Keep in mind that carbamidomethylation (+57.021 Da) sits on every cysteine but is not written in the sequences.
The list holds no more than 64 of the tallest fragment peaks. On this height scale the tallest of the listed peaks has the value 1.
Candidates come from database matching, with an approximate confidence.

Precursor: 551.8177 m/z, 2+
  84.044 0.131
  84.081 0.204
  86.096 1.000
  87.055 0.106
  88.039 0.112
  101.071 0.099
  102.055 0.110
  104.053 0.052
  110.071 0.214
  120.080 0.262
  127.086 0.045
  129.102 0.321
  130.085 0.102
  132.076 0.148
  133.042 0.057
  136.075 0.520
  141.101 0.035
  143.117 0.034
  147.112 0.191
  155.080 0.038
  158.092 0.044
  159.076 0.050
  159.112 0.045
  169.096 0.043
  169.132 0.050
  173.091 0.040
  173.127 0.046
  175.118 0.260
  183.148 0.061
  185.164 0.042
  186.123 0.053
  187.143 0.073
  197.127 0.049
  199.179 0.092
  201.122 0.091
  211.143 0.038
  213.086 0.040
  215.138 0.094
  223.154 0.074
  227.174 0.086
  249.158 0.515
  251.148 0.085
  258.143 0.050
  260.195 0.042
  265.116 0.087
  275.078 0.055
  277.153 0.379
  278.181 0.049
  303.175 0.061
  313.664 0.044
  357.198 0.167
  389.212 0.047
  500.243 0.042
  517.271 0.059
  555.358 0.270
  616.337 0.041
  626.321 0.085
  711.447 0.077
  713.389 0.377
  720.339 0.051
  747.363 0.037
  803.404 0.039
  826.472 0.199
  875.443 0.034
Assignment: LYLPVQNQK
Estimated confidence: 0.99
Formula: C51H83N13O14 | Mass error: +2.4 ppm | Share of listed intensity explained: 59% | Bonds covered: 6 of 8 | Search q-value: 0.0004 | Neutral mass: 1101.621 Da | Residues whose order the peaks leave open: L1-Y2, N7-Q8
Peak annotations:
  84.044 0.131 "imm. Q-NH3"
  84.081 0.204 "imm. K-NH3"
  86.096 1.000 "imm. L/I"
  87.055 0.106 "imm. N"
  88.039 0.112 "n/a"
  101.071 0.099 "imm. Q"
  102.055 0.110 "n/a"
  104.053 0.052 "n/a"
  110.071 0.214 "n/a"
  120.080 0.262 "n/a"
  127.086 0.045 "n/a"
  129.102 0.321 "y1-H2O"
  130.085 0.102 "y1-NH3"
  132.076 0.148 "n/a"
  133.042 0.057 "n/a"
  136.075 0.520 "imm. Y"
  141.101 0.035 "n/a"
  143.117 0.034 "n/a"
  147.112 0.191 "y1"
  155.080 0.038 "n/a"
  158.092 0.044 "n/a"
  159.076 0.050 "n/a"
  159.112 0.045 "n/a"
  169.096 0.043 "n/a"
  169.132 0.050 "int PV-CO"
  173.091 0.040 "n/a"
  173.127 0.046 "n/a"
  175.118 0.260 "n/a"
  183.148 0.061 "int LP-CO"
  185.164 0.042 "n/a"
  186.123 0.053 "n/a"
  187.143 0.073 "n/a"
  197.127 0.049 "int PV"
  199.179 0.092 "n/a"
  201.122 0.091 "n/a"
  211.143 0.038 "int LP"
  213.086 0.040 "n/a"
  215.138 0.094 "n/a"
  223.154 0.074 "n/a"
  227.174 0.086 "n/a"
  249.158 0.515 "a2"
  251.148 0.085 "n/a"
  258.143 0.050 "y2-NH3"
  260.195 0.042 "n/a"
  265.116 0.087 "n/a"
  275.078 0.055 "n/a"
  277.153 0.379 "b2"
  278.181 0.049 "n/a"
  303.175 0.061 "n/a"
  313.664 0.044 "n/a"
  357.198 0.167 "y6 2+"
  389.212 0.047 "y3"
  500.243 0.042 "y4-NH3"
  517.271 0.059 "y4"
  555.358 0.270 "n/a"
  616.337 0.041 "y5"
  626.321 0.085 "n/a"
  711.447 0.077 "n/a"
  713.389 0.377 "y6"
  720.339 0.051 "n/a"
  747.363 0.037 "n/a"
  803.404 0.039 "n/a"
  826.472 0.199 "y7"
  875.443 0.034 "n/a"

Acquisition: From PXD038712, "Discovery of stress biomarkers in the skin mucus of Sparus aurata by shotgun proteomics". Sampled organism(s): Sparus aurata. Conditions of this sample: material: skin mucus; treatment: repeated net-handling. Protein digestion was performed with trypsin. The spectra were recorded on Q Exactive.